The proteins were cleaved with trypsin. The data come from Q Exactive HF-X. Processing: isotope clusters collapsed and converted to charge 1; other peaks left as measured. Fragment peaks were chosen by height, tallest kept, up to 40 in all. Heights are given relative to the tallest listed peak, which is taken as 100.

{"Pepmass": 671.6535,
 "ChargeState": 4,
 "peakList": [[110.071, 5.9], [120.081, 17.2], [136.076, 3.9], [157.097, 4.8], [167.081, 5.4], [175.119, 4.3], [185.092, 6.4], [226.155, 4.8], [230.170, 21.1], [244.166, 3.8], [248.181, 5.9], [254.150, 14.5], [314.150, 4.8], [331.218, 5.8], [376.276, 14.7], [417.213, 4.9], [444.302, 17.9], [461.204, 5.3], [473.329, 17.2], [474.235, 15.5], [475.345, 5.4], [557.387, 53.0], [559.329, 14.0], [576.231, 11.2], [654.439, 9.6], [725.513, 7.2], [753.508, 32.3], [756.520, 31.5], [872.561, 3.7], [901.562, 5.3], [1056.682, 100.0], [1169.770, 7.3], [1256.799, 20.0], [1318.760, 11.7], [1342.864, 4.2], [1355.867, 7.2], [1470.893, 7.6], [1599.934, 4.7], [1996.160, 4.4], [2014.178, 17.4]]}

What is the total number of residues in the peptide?
Number of residues: 18.

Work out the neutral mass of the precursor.
Taking the proton mass 1.00728 off the m/z and then multiplying by 4 gives 2682.585 Da.

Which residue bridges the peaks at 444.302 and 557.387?
Between the peaks lies a gap of 113.085, matching leucine or isoleucine (L/I), for which the residue mass is 113.084.

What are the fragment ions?
376.276 y1, 473.329 y2, 1056.682 y5, 1169.770 y6, 1256.799 y7, 1355.867 y8, 1470.893 y9, 1599.934 y10, 331.218 b1, 444.302 b2, 557.387 b3, 654.439 b4, 753.508 b5, 725.513 a5, 157.097 internal PS-CO, 167.081 internal PS-H2O, 185.092 internal PS, 461.204 internal PSFE, 576.231 internal PSFED, 120.081 Imm-F, 230.170 intact tag

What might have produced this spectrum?
[TMT6plex]-TLLPVPSFEDVSIPEK[TMT6plex]PK[TMT6plex] - 99%

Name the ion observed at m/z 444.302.
Ion: b2. m/z: 444.302. Corresponds to the first 2 residues (TL), charge 1+.

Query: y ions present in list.
y1, y2, y5, y6, y7, y8, y9 and y10.